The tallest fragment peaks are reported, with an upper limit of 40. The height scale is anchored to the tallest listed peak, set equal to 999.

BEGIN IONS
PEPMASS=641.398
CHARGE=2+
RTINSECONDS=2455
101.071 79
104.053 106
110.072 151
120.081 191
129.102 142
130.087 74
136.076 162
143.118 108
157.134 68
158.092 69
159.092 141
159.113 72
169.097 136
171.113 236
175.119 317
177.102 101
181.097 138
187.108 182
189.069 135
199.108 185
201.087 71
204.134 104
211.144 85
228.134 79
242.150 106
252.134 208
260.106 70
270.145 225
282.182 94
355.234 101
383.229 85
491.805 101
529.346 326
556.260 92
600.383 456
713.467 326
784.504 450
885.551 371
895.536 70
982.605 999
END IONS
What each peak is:
- 982.605: y10
- 600.383: y6
- 784.504: y8
- 885.551: y9
- 713.467: y7
- 529.346: y5
- 175.119: y1
- 171.113: PT-CO internal
- 270.145: PTA internal
- 252.134: PTA-H2O internal
- 199.108: PT internal
- 187.108: b2
- 181.097: PT-H2O internal
- 169.097: b2-H2O
- 242.150: LAG internal
- 355.234: GALI internal
- 491.805: y10++
- 282.182: b3-H2O
- 211.144: IP internal
- 383.229: IPTA internal
- 159.113: a2
- 158.092: y1-NH3
Best candidate: VSIPTALAGALIR
Confidence: 99%
Alternative assignments: -
Bonds covered: 8 of 12; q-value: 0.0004

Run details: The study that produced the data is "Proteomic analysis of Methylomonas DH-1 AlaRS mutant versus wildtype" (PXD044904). The biological source of the sample is Methylomonas sp. Recorded for this sample: strain: DH-1; material: cells; medium: nitrate mineral salts medium with 20% methane. Digestion of the proteins employed trypsin. Fragment spectra were generated by HCD and measured on Q Exactive Plus.